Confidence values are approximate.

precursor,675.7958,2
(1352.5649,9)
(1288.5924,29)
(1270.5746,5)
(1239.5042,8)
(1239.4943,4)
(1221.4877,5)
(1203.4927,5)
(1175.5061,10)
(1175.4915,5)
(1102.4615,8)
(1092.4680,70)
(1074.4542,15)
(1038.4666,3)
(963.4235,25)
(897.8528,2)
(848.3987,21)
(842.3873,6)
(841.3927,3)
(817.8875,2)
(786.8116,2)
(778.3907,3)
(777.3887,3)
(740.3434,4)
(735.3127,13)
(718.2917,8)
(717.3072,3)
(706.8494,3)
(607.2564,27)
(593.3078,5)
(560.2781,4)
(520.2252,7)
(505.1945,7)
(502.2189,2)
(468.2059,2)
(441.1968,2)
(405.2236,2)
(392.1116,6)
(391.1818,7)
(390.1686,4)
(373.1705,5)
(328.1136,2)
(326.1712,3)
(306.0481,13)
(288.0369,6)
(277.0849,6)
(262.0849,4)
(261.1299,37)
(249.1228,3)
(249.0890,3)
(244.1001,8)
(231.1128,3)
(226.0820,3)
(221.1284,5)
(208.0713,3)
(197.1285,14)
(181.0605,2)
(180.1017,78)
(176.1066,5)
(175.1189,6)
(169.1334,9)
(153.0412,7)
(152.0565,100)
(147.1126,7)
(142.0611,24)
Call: FTNM[Oxidation]TM[Oxidation]STMVR, probability 90%
Modifications: oxidation on M4 and oxidation on M6
Formula: C54H91N15O19S3
Calculated monoisotopic mass: 1349.5778 Da
Explained intensity: 6%
Bonds covered: 6 of 10
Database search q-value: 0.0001
Organism: Caenorhabditis elegans
Neutral mass: 1349.577 Da
Stretches of unproven order: F1-T2, N3-M4, S7-T8, M9-V10
Assignments: {"y_1": 175.1189, "a_2": 221.1284, "b_2-18": 231.1128, "b_2": 249.1228, "y_3": 405.2236, "y_5": 593.3078, "y_6": 740.3434, "y_7-64": 777.3887, "y_7": 841.3927, "y_9-64": 1038.4666, "y_9": 1102.4615}

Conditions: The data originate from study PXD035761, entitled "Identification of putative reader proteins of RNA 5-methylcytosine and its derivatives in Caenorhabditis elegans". Organism of origin: Caenorhabditis elegans. Sample conditions: material: whole worm lysate, RNA bait pulldown; time: gravid adult; medium: NGM plates with E. coli HB101. The sample was digested using trypsin. The experiment used Q Exactive as its mass spectrometer. Fragment m/z values are singly charged equivalents where a charge could be assigned, and as recorded otherwise.